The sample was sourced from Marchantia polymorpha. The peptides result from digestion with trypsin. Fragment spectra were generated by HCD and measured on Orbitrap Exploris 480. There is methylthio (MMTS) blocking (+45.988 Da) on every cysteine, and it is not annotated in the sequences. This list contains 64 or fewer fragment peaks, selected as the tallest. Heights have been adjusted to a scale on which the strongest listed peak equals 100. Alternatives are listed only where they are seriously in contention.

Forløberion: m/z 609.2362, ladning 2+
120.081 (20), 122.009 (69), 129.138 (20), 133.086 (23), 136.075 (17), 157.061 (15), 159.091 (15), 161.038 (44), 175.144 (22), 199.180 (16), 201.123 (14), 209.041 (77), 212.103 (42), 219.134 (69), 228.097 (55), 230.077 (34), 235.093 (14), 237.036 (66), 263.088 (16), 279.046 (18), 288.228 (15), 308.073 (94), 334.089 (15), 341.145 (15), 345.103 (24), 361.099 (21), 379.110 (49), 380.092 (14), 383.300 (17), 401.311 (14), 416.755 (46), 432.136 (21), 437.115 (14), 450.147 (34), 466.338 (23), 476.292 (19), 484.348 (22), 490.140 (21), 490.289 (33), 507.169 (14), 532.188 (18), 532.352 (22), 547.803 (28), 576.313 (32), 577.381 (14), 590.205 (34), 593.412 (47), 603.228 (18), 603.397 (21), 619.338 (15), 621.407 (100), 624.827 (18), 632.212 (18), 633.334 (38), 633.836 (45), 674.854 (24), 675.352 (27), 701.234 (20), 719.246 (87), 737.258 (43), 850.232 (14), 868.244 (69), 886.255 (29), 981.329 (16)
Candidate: SCAAAGTECLIS
Certainty: 99%
Mass error: -1.5 ppm
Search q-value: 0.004
Source protein: Trypsin (P00761)
Precursor neutral mass: 1216.458 Da
Fragment annotation:
219.134 y2
237.036 b2
308.073 b3
379.110 b4
450.147 b5
507.169 b6
737.258 b8
886.255 b9
201.123 y2-H2O
361.099 b4-H2O
432.136 b5-H2O
590.205 b7-H2O
719.246 b8-H2O
868.244 b9-H2O
981.329 b10-H2O
209.041 a2
380.092 int TEC
437.115 int GTEC